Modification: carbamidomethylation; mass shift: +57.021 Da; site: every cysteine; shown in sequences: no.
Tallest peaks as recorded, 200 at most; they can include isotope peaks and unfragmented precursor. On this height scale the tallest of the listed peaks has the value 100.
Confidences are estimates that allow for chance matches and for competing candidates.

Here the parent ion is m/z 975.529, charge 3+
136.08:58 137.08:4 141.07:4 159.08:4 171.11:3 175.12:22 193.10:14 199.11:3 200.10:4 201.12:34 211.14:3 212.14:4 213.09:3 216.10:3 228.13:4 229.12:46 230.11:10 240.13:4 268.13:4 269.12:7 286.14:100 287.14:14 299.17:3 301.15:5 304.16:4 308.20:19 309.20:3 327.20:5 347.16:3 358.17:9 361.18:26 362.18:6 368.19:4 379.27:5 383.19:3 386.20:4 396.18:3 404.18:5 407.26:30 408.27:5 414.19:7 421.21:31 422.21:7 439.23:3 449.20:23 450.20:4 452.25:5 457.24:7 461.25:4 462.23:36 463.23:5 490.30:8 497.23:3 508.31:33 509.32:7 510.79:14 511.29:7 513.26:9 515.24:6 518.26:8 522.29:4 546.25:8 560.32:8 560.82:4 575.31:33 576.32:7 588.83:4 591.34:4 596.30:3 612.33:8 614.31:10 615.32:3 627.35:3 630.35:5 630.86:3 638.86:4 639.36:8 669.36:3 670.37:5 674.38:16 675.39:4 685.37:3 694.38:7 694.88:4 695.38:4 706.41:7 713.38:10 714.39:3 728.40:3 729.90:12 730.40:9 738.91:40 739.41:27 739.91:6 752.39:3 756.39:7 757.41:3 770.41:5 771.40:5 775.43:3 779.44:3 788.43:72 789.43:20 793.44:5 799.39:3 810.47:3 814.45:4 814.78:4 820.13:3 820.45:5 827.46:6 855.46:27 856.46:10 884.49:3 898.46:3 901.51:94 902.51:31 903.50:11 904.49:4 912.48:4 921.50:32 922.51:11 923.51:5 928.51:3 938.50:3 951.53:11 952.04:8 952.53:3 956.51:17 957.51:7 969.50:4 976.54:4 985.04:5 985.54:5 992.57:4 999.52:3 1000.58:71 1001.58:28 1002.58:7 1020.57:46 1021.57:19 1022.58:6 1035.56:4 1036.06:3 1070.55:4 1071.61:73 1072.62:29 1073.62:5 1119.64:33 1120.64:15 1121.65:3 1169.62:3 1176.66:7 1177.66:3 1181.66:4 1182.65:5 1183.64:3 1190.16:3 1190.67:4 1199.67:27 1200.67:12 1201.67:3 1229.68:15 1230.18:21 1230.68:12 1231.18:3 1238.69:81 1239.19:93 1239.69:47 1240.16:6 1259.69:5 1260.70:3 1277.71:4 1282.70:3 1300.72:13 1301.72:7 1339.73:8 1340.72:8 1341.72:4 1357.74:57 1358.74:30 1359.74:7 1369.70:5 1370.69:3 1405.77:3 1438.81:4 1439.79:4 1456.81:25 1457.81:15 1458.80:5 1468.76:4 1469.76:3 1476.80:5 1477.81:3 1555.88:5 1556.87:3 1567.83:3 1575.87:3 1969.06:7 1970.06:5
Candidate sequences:
  DLGYPPLVTPTSQVVGTQAVINVLTGER: 99%
Modifications: none | Molecular formula: C130H214N34O42 | Intensity explained: 73% | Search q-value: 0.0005 | Source protein: Oxaloacetate decarboxylase alpha subunit (lpg0466, Q5ZYA6) | Location: 336-363 | Species: Legionella pneumophila | Precursor neutral mass: 2923.565 Da | Residues the ladder does not order: D1-L2, P6-L7, P10-Q13
Labelled peaks:
175.12,y1 +R
304.16,y2 +E
361.18,y3 +G
462.23,y4 +T
575.31,y5 +L
674.38,y6 +V
788.43,y7 +N
901.51,y8 +I
1000.58,y9 +V
1071.61,y10 +A
1199.67,y11 +Q
1300.72,y12 +T
1357.74,y13 +G
1456.81,y14 +V
1555.88,y15 +V
1969.06,y19
985.04,y19++
1035.56,y20++ +T
1190.16,y23++ +PLV
1238.69,y24++ +P
229.12,b2 +DL
286.14,b3 +G
449.20,b4 +Y
546.25,b5 +P
756.39,b7 +PL
855.46,b8 +V
956.51,b9 +T
1369.70,b13
1468.76,b14 +V
1567.83,b15 +V
770.41,y7-H2O
771.40,y7-NH3
386.20,y7-NH3++
884.49,y8-NH3
1181.66,y11-H2O
1182.65,y11-NH3
591.34,y11-H2O++
1282.70,y12-H2O
1339.73,y13-H2O
1340.72,y13-NH3
670.37,y13-H2O++
1438.81,y14-H2O
1229.68,y24-H2O++
268.13,b3-H2O
938.50,b9-H2O
201.12,a2
421.21,a4
518.26,a5
728.40,a7
827.46,a8
928.51,a9
141.07,internal GT-H2O
159.08,internal GT
171.11,internal LG
199.11,internal TP
200.10,internal QA
211.14,internal PL
216.10,internal SQ
228.13,internal QV
230.11,internal TQ
299.17,internal QAV
301.15,internal TQA
308.20,internal PPL
327.20,internal QVV
358.17,internal GTQA
407.26,internal PPLV
508.31,internal PPLVT
513.26,internal PTSQV
612.33,internal PTSQVV
136.08,imm. Y
137.08,imm. Y isotope
309.20,internal PPL isotope
408.27,internal PPLV isotope
422.21,a4 isotope
450.20,b4 isotope
463.23,y4 isotope
509.32,internal PPLVT isotope
576.32,y5 isotope
675.39,y6 isotope
789.43,y7 isotope
856.46,b8 isotope
902.51,y8 isotope
957.51,b9 isotope
985.54,y19++ isotope
1001.58,y9 isotope
1002.58,y9 2nd isotope
1036.06,y20++ isotope
1072.62,y10 isotope
1073.62,y10 2nd isotope
1190.67,y23++ isotope
1200.67,y11 isotope
1201.67,y11 2nd isotope
1230.18,y24-H2O++ isotope
1230.68,y24-H2O++ 2nd isotope
1231.18,y24-H2O++ 3rd isotope
1239.19,y24++ isotope
1239.69,y24++ 2nd isotope
1301.72,y12 isotope
1341.72,y13-NH3 isotope
1358.74,y13 isotope
1359.74,y13 2nd isotope
1370.69,b13 isotope
1457.81,y14 isotope
1458.80,y14 2nd isotope
1469.76,b14 isotope
1556.87,y15 isotope
1970.06,y19 isotope

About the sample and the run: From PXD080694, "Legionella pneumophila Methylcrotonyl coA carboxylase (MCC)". The study's record names Legionella pneumophila subsp. pneumophila and Legionella pneumophila subsp. pneumophila str. Philadelphia 1. Sample conditions: strain: Philadelphia 1 (ATCC 33152); extract: StrepXT affinity purification, SDS-PAGE gel band. Proteolysis: trypsin. Acquisition was done on Orbitrap Exploris 240.